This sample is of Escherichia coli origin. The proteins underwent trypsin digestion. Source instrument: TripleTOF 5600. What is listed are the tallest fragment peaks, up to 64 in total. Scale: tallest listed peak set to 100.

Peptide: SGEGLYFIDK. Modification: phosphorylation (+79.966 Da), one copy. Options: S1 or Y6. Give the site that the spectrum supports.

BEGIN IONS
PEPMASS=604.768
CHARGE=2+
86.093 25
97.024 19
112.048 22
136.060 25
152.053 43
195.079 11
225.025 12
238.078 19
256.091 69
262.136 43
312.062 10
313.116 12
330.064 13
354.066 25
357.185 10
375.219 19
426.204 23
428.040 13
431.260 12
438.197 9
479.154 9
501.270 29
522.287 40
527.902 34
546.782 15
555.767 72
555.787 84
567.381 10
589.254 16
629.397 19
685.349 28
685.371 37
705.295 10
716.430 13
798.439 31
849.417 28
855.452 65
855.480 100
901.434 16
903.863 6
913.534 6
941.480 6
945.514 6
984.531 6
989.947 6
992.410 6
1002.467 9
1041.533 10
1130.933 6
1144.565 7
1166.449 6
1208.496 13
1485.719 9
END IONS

y(5) at 685.349, y(6) at 798.439 and y(7) at 855.452: consistent with S1, not with Y6. The modification is on S1: S[Phospho]GEGLYFIDK.

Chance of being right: 99%
Annotated peaks: {"262.136": "y(2)", "375.219": "y(3)", "522.287": "y(4)", "685.349": "y(5)", "798.439": "y(6)", "855.452": "y(7)", "225.025": "b(2)", "354.066": "b(3)", "256.091": "b(3)-H3PO4", "589.254": "b(6)-H3PO4", "555.767": "p-H3PO4²⁺"}